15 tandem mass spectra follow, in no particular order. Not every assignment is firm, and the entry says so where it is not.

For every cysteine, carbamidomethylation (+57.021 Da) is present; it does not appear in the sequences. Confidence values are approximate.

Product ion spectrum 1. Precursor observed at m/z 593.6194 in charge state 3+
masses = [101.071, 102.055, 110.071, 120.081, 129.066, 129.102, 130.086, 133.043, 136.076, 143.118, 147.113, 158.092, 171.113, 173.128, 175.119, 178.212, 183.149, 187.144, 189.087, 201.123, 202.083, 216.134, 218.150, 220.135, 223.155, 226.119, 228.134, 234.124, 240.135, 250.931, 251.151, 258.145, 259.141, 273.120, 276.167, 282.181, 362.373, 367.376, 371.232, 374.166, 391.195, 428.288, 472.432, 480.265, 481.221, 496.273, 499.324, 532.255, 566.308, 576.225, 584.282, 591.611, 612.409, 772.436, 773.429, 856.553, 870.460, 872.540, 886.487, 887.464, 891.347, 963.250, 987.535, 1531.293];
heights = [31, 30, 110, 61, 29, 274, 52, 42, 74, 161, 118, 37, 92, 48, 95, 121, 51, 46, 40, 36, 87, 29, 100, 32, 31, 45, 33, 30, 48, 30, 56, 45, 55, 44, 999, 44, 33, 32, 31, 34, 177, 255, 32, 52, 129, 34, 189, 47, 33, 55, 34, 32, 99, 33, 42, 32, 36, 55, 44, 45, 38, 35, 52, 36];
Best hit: AVSN(+0.98)ASCTTNCLAPLAK [0.85]; AVSNASCTTN(+0.98)CLAPLAK [0.10]
The peaks do not settle the modification site.
Matched intensity: 34%
Cleavages seen: 10 of 16
Ions assigned for the leading candidate:
129.102,y1-H2O
130.086,y1-NH3
133.043,imm C(cam)
143.118,a2
147.113,y1
171.113,b2
201.123,y2-NH3
218.150,y2
240.135,b3-H2O
258.145,b3
282.181,int(LAP)
428.288,y4
499.324,y5
612.409,y6
772.436,y7
886.487,y8
987.535,y9

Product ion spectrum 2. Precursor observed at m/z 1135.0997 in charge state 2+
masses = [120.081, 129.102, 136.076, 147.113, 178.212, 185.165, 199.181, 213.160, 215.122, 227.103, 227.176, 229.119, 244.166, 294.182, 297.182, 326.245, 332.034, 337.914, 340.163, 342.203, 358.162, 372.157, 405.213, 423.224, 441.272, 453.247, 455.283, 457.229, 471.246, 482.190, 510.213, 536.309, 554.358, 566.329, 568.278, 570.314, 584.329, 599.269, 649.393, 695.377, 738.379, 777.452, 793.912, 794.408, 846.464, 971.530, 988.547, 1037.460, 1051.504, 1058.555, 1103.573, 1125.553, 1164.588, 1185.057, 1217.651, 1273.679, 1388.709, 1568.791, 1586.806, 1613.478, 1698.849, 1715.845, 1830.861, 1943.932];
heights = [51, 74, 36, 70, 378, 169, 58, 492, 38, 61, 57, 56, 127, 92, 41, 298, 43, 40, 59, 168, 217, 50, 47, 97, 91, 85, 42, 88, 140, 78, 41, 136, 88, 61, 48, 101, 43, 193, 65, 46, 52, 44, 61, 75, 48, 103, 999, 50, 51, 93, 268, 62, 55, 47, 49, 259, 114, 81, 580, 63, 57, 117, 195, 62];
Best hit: LVILDEPTN(+0.98)GLDPNQIIEFK [0.99]
Matched intensity: 76%
Cleavages seen: 15 of 19
Ions assigned:
120.081,imm F
129.102,y1-H2O
147.113,y1
185.165,a2
199.181,int(IL-CO)
213.160,b2
227.103,int(EP)
227.176,int(IL)
229.119,int(LD)
294.182,y2
326.245,b3
340.163,int(PNQ)
342.203,int(ILD)
358.162,int(LDE)
405.213,y3-H2O
423.224,y3
441.272,int(VILD)
453.247,int(PNQI)
471.246,int(ILDE)
536.309,y4
554.358,b5
566.329,int(PNQII)
599.269,int(PTN(+0.98)GLD)
649.393,y5
695.377,int(PNQIIE)
777.452,y6
793.912,y14 2+
794.408,y14 2+ iso1
971.530,y8-NH3
988.547,y8
1103.573,y9
1273.679,y11
1388.709,y12
1568.791,y14-H2O
1586.806,y14
1715.845,y15
1830.861,y16

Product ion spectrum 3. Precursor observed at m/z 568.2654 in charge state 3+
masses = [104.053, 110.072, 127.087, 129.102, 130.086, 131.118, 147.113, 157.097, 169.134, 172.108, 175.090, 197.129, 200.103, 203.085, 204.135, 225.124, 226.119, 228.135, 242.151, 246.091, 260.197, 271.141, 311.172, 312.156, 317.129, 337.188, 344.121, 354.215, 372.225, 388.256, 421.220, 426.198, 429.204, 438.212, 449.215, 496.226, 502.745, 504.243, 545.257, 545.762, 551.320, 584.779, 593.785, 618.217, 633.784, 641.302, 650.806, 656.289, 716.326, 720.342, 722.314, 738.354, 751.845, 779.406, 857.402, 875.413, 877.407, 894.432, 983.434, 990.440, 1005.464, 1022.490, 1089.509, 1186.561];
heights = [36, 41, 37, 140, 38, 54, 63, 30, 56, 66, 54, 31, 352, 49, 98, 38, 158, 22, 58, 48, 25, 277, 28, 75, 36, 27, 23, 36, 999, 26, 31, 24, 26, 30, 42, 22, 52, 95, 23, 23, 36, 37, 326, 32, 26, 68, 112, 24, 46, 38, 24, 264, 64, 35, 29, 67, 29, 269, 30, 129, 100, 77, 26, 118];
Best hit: (+42.01)-GVAMNPVDHPHGGGEGK selected as M+2 [0.99]
Matched intensity: 41%
Cleavages seen: 12 of 16
Ions assigned:
104.053,imm M
110.072,imm H
129.102,y1-H2O
130.086,y1-NH3
147.113,y1
204.135,y2
242.151,a3
311.172,int(NPV)
312.156,int(PVD)
317.129,int(AMN)
426.198,int(NPVD)
429.204,int(HPHG)
438.212,y9 2+
449.215,int(PVDH)
504.243,y6
545.257,y11 2+
545.762,y11 2+ iso1
584.779,y12-H2O 2+
593.785,y12 2+
641.302,y7
650.806,y13 2+
716.326,y14 2+
720.342,y8-H2O
738.354,y8
751.845,y15 2+
857.402,y9-H2O
875.413,y9
990.440,y10
1089.509,y11
1186.561,y12

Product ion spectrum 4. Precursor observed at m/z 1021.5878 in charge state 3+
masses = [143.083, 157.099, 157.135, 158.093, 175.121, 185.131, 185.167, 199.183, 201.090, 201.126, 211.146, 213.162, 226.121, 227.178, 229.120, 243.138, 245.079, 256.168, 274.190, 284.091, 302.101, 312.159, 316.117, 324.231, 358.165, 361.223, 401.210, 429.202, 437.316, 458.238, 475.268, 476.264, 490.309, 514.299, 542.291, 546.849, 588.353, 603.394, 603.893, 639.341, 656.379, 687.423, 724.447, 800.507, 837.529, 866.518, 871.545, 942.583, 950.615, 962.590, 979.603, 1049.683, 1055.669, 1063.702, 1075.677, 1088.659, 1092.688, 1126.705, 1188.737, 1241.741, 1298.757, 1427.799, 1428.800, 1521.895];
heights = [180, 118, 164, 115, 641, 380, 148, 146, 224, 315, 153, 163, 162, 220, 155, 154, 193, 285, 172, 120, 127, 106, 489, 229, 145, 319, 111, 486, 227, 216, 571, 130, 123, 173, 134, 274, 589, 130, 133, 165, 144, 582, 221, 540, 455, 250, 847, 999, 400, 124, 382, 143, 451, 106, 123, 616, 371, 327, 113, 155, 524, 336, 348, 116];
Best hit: (+42.01)-VLGTN(+0.98)KPLLIIAEDIEGDALAALVLNSVR selected as M+2 [0.99]
Matched intensity: 79%
Cleavages seen: 17 of 28
Ions assigned:
143.083,int(AA)
157.135,int(IA-CO)
158.093,y1-NH3
175.121,y1
185.131,int(IA)
185.167,int(LV-CO)
201.090,int(AE)
201.126,int(DI-CO)
211.146,int(PL)
213.162,int(LV)
227.178,a2
229.120,int(DI)
243.138,int(IE)
245.079,int(ED)
256.168,int(ALA)
274.190,y2
284.091,int(EGD-H2O)
302.101,int(EGD)
316.117,int(AED)
324.231,int(PLL)
358.165,int(EDI)
361.223,y3
429.202,int(IAED)
437.316,int(PLLI)
458.238,y4-NH3
475.268,y4
476.264,y4 iso1
546.849,b10 2+
588.353,y5
639.341,b6-NH3
687.423,y6
800.507,y7
866.518,b8
871.545,y8
942.583,y9
979.603,b9
1055.669,y10
1092.688,b10
1126.705,y11
1188.737,b11-NH3
1241.741,y12
1298.757,y13
1427.799,y14
1428.800,y14 iso1

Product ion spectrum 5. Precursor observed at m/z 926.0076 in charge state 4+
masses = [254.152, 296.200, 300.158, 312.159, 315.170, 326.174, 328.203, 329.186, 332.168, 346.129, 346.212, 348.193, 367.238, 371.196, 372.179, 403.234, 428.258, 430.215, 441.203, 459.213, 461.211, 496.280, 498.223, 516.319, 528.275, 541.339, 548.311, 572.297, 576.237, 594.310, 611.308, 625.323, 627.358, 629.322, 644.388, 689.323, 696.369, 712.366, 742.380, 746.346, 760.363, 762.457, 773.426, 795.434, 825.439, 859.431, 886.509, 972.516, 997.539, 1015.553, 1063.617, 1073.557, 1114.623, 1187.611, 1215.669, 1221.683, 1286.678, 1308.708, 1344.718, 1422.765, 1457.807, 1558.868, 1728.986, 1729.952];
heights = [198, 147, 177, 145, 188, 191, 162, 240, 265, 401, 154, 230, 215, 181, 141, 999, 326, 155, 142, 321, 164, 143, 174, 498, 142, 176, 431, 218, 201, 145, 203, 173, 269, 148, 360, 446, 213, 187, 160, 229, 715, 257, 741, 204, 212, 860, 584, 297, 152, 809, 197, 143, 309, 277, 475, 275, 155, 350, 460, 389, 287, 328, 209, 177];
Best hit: AM(+15.99)LEDIAVLTGGVLISEELGLTLETVEIEQLGQAK selected as M+2 [0.99]
Matched intensity: 63%
Cleavages seen: 20 of 34
Ions assigned:
300.158,int(DIA)
315.170,int(TGGV)
328.203,y3-H2O
329.186,y3-NH3
332.168,b3
346.129,int(SEE)
346.212,y3
371.196,int(IEQ)
372.179,int(EEL)
403.234,y4
459.213,int(ISEE)
461.211,b4
516.319,y5
576.237,b5
625.323,b6-CH4SO
627.358,y6-NH3
689.323,b6
696.369,b7-CH4SO
760.363,b7
773.426,y7
795.434,b8-CH4SO
859.431,b8
886.509,y8
972.516,b9
997.539,y9-H2O
1015.553,y9
1073.557,b10
1114.623,y10
1187.611,b12
1215.669,y11
1286.678,b13
1344.718,y12
1457.807,y13

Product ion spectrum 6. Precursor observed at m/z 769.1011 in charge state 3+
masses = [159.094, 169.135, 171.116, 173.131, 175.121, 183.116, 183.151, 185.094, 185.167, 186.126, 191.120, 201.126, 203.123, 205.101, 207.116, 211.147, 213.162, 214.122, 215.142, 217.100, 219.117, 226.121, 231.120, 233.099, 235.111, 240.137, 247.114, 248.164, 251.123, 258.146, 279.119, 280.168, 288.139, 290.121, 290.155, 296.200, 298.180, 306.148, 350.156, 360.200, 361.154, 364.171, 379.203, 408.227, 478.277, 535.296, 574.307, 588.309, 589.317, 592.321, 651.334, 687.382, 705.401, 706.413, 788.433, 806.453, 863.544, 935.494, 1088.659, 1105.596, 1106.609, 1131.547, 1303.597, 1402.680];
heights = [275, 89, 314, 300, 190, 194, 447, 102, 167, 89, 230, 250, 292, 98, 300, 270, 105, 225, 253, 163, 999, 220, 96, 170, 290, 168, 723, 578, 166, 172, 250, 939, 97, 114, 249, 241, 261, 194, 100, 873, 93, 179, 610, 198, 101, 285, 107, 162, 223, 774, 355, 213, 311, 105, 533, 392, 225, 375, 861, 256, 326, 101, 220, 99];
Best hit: M(+15.99)VLLDVTPLSLGIETLGGVMTK selected as M+2 [0.99]
Matched intensity: 71%
Cleavages seen: 14 of 21
Ions assigned:
171.116,int(LG)
173.131,int(VT-CO)
183.116,b2-CH4SO
183.151,int(PL-CO)
185.167,int(VL-CO)
201.126,int(VT)
203.123,int(VM-CO)
205.101,int(MT-CO)
211.147,int(PL)
213.162,int(VL)
214.122,int(GGV)
215.142,int(TL)
219.117,a2
231.120,int(VM)
233.099,int(MT)
240.137,int(SLG-H2O)
247.114,b2
248.164,y2
258.146,int(SLG)
280.168,int(VTP-H2O)
288.139,int(GVM)
296.200,b3-CH4SO
298.180,int(VTP)
360.200,b3
379.203,y3
478.277,y4
535.296,y5
574.307,y6-H2O
588.309,b5
589.317,b5 iso1
592.321,y6
687.382,b6
705.401,y7
706.413,y7 iso1
788.433,b7
806.453,y8
935.494,y9
1105.596,y11
1106.609,y11 iso1

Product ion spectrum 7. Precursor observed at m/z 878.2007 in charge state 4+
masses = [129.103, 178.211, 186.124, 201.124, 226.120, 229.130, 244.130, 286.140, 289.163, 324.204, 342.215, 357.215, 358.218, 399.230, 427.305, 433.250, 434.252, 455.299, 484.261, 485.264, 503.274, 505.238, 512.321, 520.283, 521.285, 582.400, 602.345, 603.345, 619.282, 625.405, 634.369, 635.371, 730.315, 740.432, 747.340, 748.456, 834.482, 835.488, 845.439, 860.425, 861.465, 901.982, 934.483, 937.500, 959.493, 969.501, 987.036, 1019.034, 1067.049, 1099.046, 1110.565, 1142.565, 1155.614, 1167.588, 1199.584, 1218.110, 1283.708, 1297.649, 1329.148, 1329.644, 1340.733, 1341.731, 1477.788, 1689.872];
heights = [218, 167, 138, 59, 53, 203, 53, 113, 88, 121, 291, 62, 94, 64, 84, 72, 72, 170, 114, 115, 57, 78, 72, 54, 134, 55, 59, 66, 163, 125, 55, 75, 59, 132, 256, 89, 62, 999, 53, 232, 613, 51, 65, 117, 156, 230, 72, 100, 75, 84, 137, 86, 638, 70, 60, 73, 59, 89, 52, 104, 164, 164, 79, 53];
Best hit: (+42.01)-GKIIGIDLGTTNSCVAIM(+15.99)EHGKPVVIQNSEGGR selected as M+1 [0.55]; (+42.01)-GKIIGIDLGTTN(+0.98)SCVAIM(+15.99)EHGKPVVIQNSEGGR [0.45]
Deamidation and a 13C precursor both add about 1 Da.
Ions assigned for the leading candidate:
186.124,int(GK)
286.140,int(GID)
289.163,y3
399.230,int(IGID)
505.238,y5
619.282,y6
730.315,y7-NH3
747.340,y7
835.488,b8-NH3
860.425,y8
937.500,y18-CH4SO 2+
959.493,y9
969.501,y18 2+
987.036,y19-CH4SO 2+
1019.034,y19 2+
1067.049,y20-CH4SO 2+
1099.046,y20 2+
1110.565,y21-CH4SO 2+
1142.565,y21 2+
1155.614,y11
1167.588,y22-CH4SO 2+
1199.584,y22 2+
1283.708,y12
1329.148,y25 2+
1329.644,y25 2+ iso1
1340.733,y13
1341.731,y13 iso1
1477.788,y14
1689.872,y16-CH4SO

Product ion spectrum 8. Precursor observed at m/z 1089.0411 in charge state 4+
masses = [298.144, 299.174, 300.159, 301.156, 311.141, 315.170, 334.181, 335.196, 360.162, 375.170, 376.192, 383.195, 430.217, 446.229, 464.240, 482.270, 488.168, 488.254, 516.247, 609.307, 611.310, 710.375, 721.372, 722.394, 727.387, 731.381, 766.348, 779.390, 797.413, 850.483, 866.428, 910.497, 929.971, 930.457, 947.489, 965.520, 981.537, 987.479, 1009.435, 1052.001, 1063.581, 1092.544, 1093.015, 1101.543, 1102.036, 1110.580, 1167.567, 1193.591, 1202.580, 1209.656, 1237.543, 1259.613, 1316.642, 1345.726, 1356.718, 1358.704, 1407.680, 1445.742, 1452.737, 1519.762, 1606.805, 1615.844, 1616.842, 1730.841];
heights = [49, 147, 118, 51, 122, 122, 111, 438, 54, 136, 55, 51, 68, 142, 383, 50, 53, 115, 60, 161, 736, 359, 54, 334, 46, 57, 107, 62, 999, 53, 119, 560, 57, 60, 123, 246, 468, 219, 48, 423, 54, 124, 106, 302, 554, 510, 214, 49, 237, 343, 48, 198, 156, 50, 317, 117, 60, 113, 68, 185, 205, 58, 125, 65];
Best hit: no confident match

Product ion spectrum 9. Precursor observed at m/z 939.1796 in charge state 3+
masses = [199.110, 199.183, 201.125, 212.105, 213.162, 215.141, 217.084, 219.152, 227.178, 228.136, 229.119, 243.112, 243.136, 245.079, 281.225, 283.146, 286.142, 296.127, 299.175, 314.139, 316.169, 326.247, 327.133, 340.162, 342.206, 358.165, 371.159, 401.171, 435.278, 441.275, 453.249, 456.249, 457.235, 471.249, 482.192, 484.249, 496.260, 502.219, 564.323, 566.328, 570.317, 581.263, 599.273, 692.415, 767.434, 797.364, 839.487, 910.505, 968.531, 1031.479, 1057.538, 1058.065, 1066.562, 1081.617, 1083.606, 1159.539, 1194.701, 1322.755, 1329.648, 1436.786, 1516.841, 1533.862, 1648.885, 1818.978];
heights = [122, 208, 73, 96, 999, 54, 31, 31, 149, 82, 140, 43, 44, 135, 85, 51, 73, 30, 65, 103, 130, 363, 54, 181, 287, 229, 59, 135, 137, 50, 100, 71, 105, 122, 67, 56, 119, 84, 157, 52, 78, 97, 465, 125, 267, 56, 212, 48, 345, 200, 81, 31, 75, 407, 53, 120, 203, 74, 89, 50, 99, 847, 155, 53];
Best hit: none found

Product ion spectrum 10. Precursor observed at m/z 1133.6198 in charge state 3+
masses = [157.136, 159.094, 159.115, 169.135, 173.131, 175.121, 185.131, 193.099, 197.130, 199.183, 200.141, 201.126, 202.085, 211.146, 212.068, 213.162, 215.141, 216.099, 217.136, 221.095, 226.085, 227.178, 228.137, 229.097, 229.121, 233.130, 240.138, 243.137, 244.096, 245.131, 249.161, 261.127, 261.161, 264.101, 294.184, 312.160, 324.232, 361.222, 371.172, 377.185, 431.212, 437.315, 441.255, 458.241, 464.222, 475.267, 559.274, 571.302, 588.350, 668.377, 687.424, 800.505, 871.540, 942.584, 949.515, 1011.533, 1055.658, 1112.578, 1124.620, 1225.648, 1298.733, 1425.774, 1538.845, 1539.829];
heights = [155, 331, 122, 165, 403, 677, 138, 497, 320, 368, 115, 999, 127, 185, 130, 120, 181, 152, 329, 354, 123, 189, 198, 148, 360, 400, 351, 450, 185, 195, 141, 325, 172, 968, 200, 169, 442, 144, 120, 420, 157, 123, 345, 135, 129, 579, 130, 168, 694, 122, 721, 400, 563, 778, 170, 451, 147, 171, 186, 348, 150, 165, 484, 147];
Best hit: no peptide assigned

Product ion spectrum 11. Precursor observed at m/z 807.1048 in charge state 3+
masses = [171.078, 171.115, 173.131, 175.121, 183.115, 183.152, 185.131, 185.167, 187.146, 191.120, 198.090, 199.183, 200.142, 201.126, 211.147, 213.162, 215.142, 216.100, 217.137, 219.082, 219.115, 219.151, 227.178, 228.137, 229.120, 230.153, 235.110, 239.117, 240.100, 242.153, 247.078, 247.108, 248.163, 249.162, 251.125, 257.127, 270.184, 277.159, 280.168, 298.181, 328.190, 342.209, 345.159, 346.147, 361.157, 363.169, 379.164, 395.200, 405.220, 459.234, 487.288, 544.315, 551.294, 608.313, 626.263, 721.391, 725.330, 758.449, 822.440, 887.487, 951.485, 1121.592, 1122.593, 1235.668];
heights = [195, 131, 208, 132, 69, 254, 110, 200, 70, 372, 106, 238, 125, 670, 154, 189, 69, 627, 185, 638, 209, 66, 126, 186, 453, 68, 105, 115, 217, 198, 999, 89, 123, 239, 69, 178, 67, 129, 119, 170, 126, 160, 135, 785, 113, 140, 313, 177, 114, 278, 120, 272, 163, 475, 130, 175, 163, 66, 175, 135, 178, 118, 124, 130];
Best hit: DMVLLDVTPLSLGIETLGGVM(+15.99)TK selected as M+1 [0.99]
Matched intensity: 44%
Cleavages seen: 12 of 22
Ions assigned:
219.082,a2
228.137,int(LGG)
230.153,y2-H2O
247.078,b2
248.163,y2
280.168,int(VTP-H2O)
298.181,int(VTP)
328.190,int(LDV)
342.209,int(LLD)
346.147,b3
361.157,int(GGVM(+15.99))
395.200,y3
459.234,b4
487.288,y5-CH4SO
544.315,y6-CH4SO
551.294,y5
608.313,y6
721.391,y7
758.449,y8-CH4SO
822.440,y8
887.487,b8
951.485,y9
1121.592,y11
1122.593,y11 iso1

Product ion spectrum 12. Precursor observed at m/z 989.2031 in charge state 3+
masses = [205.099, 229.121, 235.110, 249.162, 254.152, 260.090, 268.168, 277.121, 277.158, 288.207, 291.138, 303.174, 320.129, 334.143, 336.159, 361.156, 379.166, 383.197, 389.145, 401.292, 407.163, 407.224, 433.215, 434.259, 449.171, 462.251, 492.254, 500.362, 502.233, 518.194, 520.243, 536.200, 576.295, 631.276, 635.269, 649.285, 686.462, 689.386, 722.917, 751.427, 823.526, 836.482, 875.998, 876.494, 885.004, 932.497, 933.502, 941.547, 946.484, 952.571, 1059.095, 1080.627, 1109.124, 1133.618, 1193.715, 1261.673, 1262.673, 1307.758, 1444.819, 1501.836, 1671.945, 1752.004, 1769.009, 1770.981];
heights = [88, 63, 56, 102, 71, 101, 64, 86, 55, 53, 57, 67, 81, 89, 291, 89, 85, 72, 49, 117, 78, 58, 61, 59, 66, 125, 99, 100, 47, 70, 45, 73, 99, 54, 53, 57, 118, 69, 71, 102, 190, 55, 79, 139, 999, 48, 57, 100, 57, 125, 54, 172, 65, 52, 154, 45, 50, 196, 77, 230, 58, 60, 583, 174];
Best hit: LSN(+0.98)GFEVTAYIPGIGHNLQEHSVVLIR selected as M+1 [0.98]
Matched intensity: 79%
Cleavages seen: 17 of 26
Ions assigned:
205.099,int(GF)
229.121,int(EV)
235.110,int(AY)
249.162,int(YI-CO)
260.090,int(SN(+0.98)G)
268.168,int(IPG)
277.121,int(FE)
277.158,int(YI)
288.207,y2
320.129,int(N(+0.98)GF)
334.143,int(GFE)
336.159,int(TAY)
401.292,y3
407.163,int(SN(+0.98)GF)
433.215,int(GFEV)
449.171,int(N(+0.98)GFE)
462.251,int(PGIGH)
492.254,a5
500.362,y4
502.233,b5-H2O
520.243,b5
576.295,int(PGIGHN)
631.276,b6-H2O
649.285,b6
686.462,y6
722.917,y12 2+
751.427,y13 2+
823.526,y7
836.482,y15 2+
875.998,y16-H2O 2+
876.494,y16-NH3 2+
885.004,y16 2+
941.547,y17 2+
952.571,y8
1080.627,y9
1109.124,y20 2+
1193.715,y10
1307.758,y11
1444.819,y12
1501.836,y13
1671.945,y15
1769.009,y16

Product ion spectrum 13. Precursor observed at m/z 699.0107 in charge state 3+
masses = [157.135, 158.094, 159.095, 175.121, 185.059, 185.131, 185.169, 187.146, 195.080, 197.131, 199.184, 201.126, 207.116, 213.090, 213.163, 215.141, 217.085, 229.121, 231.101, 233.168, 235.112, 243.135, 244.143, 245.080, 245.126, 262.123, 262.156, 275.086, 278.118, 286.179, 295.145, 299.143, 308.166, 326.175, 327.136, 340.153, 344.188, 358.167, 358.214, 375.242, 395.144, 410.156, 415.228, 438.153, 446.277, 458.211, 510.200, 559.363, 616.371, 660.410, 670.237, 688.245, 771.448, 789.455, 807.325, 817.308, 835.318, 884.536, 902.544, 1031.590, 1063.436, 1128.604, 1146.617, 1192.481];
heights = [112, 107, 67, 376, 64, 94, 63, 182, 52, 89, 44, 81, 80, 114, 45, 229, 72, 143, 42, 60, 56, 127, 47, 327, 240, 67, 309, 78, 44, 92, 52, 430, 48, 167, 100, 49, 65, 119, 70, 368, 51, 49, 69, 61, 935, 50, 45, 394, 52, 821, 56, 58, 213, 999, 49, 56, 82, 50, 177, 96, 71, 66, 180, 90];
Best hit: YYGGCSFIDEIETLAISR selected as M+1 [0.99]
Matched intensity: 92%
Cleavages seen: 13 of 17
Ions assigned:
157.135,int(LA-CO)
158.094,y1-NH3
175.121,y1
185.131,int(LA)
187.146,int(TL-CO)
197.131,int(TL-H2O)
201.126,int(IS)
207.116,int(SF-CO)
213.090,int(ET-H2O)
215.141,int(TL)
217.085,int(DE-CO)
229.121,int(ID)
231.101,int(ET)
235.112,int(SF)
243.135,int(EI)
244.143,y2-H2O
245.080,int(DE)
245.126,y2-NH3
262.156,y2
275.086,int(GGC)
278.118,int(YGG)
286.179,int(TLA)
299.143,a2
326.175,int(IET-H2O)
327.136,b2
340.153,int(IDE-H2O)
344.188,int(IET)
358.167,int(IDE)
358.214,y3-NH3
375.242,y3
395.144,int(CSF)
415.228,int(ETLA)
438.153,int(YGGC)
446.277,y4
559.363,y5
660.410,y6
670.237,b6-H2O
688.245,b6
771.448,y7-H2O
789.455,y7
807.325,a7
817.308,b7-H2O
835.318,b7
884.536,y8-H2O
902.544,y8
1031.590,y9
1063.436,b9
1128.604,y10-H2O
1146.617,y10
1192.481,b10

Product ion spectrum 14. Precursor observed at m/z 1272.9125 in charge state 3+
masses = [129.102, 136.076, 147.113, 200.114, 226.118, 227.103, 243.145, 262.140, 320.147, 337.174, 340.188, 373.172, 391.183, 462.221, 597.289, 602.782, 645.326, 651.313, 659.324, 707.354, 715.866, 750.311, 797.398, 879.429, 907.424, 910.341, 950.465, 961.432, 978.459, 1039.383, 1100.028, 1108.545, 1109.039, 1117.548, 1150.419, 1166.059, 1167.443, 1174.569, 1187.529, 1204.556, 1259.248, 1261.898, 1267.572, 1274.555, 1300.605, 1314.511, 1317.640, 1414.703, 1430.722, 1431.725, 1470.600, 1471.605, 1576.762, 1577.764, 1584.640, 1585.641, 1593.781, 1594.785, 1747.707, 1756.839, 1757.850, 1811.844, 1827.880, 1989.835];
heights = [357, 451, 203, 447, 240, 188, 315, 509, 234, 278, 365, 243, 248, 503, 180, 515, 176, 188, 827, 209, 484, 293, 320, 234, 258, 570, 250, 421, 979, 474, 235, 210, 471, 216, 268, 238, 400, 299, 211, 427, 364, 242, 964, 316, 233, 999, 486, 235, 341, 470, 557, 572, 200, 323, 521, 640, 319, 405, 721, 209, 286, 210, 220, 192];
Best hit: no reliable match

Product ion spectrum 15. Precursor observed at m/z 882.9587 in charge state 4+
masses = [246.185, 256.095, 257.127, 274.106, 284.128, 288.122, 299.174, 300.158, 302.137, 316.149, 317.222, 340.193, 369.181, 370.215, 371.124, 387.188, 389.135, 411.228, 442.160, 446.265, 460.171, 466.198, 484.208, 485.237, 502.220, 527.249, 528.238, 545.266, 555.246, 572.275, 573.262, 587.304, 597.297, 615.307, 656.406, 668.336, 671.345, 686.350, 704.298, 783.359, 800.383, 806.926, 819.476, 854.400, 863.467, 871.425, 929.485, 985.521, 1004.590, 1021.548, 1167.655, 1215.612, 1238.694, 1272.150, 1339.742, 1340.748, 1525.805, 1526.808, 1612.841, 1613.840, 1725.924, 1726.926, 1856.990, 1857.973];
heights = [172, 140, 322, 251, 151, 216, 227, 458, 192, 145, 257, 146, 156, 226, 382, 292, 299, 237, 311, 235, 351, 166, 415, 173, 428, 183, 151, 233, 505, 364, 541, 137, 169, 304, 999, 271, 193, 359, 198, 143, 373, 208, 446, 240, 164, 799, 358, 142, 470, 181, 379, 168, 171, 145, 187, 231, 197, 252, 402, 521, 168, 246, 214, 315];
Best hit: no reliable match

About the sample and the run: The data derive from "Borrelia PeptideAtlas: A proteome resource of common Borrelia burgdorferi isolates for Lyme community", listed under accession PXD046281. The material is from Borreliella burgdorferi.